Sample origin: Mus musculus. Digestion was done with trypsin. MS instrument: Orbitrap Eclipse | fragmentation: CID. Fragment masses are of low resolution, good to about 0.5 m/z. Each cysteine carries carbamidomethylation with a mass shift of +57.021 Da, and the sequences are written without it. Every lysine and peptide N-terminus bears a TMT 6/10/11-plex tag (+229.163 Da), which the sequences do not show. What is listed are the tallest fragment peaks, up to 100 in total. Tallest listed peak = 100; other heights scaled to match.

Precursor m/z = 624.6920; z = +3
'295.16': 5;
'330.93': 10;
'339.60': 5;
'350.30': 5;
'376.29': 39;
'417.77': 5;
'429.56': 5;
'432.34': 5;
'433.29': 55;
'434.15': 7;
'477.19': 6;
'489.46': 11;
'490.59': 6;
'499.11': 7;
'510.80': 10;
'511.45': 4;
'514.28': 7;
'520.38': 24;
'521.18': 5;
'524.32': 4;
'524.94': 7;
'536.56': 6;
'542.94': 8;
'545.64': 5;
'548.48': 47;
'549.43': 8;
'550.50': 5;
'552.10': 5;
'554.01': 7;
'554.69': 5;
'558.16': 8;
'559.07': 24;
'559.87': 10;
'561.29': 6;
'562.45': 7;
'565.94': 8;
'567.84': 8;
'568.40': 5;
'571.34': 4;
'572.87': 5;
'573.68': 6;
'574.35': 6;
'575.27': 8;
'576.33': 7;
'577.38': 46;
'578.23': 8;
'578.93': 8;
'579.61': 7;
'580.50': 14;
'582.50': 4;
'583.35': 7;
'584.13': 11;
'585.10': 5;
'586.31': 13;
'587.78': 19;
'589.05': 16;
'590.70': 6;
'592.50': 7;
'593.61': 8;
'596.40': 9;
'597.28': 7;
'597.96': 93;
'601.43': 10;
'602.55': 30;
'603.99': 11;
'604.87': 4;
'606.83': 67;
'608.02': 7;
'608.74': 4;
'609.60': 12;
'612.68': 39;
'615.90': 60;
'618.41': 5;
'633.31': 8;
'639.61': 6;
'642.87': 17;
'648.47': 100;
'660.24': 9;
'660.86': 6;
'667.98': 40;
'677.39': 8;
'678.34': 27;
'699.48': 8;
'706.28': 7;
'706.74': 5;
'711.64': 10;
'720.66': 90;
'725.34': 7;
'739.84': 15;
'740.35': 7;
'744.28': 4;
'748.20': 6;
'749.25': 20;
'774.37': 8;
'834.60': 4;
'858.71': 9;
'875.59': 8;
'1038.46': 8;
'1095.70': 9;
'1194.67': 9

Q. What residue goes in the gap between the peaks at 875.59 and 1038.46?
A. Measured gap 162.87 versus residue mass 163.06: a match to tyrosine (Y).

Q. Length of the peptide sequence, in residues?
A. 14 residues in total.

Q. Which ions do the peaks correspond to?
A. 376.29 y1, 433.29 y2, 520.38 y3, 577.38 y4, 678.34 y5, 834.60 y7, 417.77 y7^2, 514.28 b3, 875.59 b6, 1038.46 b7, 1095.70 b8, 548.48 b8^2, 1194.67 b9, 597.96 b9^2, 648.47 b10^2, 720.66 b12^2, 749.25 b13^2, 510.80 b7-H2O^2, 589.05 b9-H2O^2, 667.98 b11-H2O^2, 711.64 b12-H2O^2, 434.15 y2+i, 521.18 y3+i, 578.23 y4+i

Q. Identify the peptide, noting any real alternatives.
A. NGLLFTYGVTGSGK (confidence 99%)